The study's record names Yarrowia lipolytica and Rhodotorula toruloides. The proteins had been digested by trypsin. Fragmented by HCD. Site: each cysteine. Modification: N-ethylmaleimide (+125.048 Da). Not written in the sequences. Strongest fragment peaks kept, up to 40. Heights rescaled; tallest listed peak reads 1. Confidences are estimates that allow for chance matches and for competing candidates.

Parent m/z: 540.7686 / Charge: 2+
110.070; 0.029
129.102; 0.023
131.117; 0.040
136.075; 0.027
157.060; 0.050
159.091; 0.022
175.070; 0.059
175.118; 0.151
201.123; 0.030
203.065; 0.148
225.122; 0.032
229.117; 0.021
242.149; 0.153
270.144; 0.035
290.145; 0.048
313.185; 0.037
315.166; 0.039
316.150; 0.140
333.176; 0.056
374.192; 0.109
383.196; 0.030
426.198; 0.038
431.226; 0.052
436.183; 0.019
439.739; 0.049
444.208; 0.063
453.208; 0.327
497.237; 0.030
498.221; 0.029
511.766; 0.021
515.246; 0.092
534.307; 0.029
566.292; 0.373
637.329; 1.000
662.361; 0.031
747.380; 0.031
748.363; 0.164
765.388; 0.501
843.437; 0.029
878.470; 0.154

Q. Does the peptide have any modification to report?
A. Nope.

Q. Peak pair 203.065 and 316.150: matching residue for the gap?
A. Spacing 113.085 -> leucine or isoleucine (L/I), residue mass 113.084.

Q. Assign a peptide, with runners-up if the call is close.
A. SDLQAIYDR
P(correct): 0.99

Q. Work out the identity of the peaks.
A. {"136.075": "imm. Y", "175.070": "a2", "175.118": "y1", "201.123": "internal DL-CO", "203.065": "b2", "229.117": "internal DL", "242.149": "internal LQ", "290.145": "y2", "313.185": "internal LQA", "316.150": "b3", "374.192": "y6-H2O²⁺", "383.196": "y6²⁺", "426.198": "b4-H2O", "431.226": "y7-NH3²⁺", "436.183": "y3-NH3", "439.739": "y7²⁺", "444.208": "b4", "453.208": "y3", "497.237": "b5-H2O", "498.221": "b5-NH3", "515.246": "b5", "566.292": "y4", "637.329": "y5", "747.380": "y6-H2O", "748.363": "y6-NH3", "765.388": "y6", "878.470": "y7"}